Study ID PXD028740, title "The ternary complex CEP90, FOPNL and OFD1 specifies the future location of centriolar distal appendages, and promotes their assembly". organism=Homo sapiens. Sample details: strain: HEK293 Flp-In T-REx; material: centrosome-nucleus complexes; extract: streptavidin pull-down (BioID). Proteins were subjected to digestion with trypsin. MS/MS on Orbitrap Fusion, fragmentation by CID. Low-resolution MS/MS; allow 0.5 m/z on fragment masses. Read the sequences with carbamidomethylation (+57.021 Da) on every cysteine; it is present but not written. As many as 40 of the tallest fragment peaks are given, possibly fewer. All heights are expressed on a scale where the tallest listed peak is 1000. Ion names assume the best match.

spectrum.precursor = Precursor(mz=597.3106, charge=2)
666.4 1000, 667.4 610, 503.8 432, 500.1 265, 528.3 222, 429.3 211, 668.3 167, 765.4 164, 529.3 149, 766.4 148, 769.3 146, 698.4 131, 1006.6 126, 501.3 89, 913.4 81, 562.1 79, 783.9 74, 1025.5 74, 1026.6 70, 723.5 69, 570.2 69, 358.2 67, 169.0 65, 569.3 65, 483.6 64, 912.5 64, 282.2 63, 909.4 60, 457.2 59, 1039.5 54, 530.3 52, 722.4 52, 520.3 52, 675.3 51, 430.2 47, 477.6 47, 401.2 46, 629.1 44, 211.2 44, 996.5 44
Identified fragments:
666.4 y6
528.3 b5
429.3 b4
765.4 y7
1025.5 y9
169.0 b2
569.3 y5
912.5 y8
282.2 b3
722.4 b7
430.2 b4 iso1
401.2 a4
Proposed sequence: APLFVPPGMQH
How sure: near certain, 99%
PTMs: none
Formula: C56H84N14O13S
Calculated mass: 1192.6063 Da
Precursor mass error: +0.3 ppm
Protein: Protein moonraker (KIAA0753, Q2KHM9)
Protein's organism: Homo sapiens
Cleavage: one end was not made by the enzyme